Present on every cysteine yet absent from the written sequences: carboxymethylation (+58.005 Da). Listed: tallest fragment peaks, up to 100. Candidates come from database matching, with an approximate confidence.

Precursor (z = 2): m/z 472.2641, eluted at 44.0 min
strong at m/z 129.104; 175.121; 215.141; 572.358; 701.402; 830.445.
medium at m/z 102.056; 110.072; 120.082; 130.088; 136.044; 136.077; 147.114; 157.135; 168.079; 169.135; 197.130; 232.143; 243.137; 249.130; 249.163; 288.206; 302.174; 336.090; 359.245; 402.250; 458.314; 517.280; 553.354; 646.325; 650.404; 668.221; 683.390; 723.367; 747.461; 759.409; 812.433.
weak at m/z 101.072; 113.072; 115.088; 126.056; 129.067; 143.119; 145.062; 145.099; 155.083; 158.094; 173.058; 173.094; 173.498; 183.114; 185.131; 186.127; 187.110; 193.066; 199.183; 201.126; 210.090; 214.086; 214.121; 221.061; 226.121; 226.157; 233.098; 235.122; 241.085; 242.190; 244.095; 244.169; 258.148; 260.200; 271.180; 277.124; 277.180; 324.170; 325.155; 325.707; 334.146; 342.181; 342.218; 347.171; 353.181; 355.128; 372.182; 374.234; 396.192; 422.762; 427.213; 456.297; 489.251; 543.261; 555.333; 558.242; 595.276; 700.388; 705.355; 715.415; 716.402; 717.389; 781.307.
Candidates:
1) LEENVALR (confidence 0.99)
PTMs: none | Chemical formula: C40H70N12O14 | Precursor error: +0.2 ppm | Bonds covered: 7 of 7 | Measured neutral mass: 942.514 Da
Fragment annotation: 701.402 = y6, 215.141 = a2, 830.445 = y7, 175.121 = y1, 572.358 = y5, 359.245 = y3, 243.137 = b2, 157.135 = internal AL-CO, 458.314 = y4, 288.206 = y2, 102.056 = imm. E, 683.390 = y6-H2O, 812.433 = y7-H2O, 271.180 = y2-NH3, 185.131 = internal AL, 158.094 = y1-NH3, 342.218 = y3-NH3, 555.333 = y5-NH3, 244.095 = internal EN, 372.182 = b3, 186.127 = internal NV-CO, 214.121 = internal NV

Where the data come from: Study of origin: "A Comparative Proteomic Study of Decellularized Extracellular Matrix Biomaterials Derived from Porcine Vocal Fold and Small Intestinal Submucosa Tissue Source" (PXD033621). Sample: Sus scrofa. Sample details: material: small intestinal submucosa; treatment: decellularized (commercial). Protease used: trypsin. Acquisition instrument: Orbitrap Fusion.